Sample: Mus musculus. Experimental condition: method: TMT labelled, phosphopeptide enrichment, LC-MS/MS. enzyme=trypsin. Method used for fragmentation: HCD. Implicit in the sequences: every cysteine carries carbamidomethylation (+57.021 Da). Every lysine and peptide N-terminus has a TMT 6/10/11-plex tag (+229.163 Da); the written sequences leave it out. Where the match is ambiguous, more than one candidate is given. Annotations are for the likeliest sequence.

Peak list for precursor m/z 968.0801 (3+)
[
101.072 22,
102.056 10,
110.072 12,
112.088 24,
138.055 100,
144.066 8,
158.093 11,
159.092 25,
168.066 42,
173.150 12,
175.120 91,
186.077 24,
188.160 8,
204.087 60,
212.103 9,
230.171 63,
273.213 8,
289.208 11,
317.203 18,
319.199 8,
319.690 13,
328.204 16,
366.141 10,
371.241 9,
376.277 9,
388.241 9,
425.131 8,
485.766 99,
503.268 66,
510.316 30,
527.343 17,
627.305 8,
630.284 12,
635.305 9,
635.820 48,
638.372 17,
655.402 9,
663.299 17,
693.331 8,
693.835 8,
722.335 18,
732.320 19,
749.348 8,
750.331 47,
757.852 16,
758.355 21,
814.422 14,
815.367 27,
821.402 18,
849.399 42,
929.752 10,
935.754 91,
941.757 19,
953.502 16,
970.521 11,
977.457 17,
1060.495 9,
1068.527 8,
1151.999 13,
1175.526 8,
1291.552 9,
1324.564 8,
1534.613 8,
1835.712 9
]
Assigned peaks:
485.766	y7++
175.120	y1
503.268	b3
230.171	whole tag
635.820	y10++
750.331	b5
849.399	b6
510.316	y4-NH3
815.367	y13++
159.092	imm(W)
112.088	imm(R-NH3)
101.072	imm(Q)
758.355	y12++ iso1
732.320	b5-H2O
722.335	a5
821.402	a6
317.203	b1
663.299	b4
527.343	y4
638.372	y5-NH3
977.457	b7
757.852	y12++
328.204	y5++
953.502	y7-NH3
319.690	y5-NH3++
158.093	y1-NH3
970.521	y7
289.208	a1
102.056	imm(E)
1060.495	b8-H3PO4
388.241	b2
635.305	a4
655.402	y5
749.348	y12-NH3++
693.835	y11++ iso1
1068.527	y8-NH3
627.305	y10-NH3++
1534.613	b12-H3PO4
693.331	y11++
1175.526	b9-H3PO4
Candidates:
1. SADCSVQT(+79.97)DDEDNADWEQPVRR	0.99
Modifications: phosphorylation on T8; Chemical formula: C111[13C]4H178N34[15N]O49PS; Monoisotopic mass: 2901.2075 Da; Explained intensity: 65%; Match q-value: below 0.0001; Protein: Protein bassoon (Bsn, O88737); Protein positions: 2615-2636; Residues whose order the peaks leave open: T8-D9, N13-D15, W16-E17, P19-R21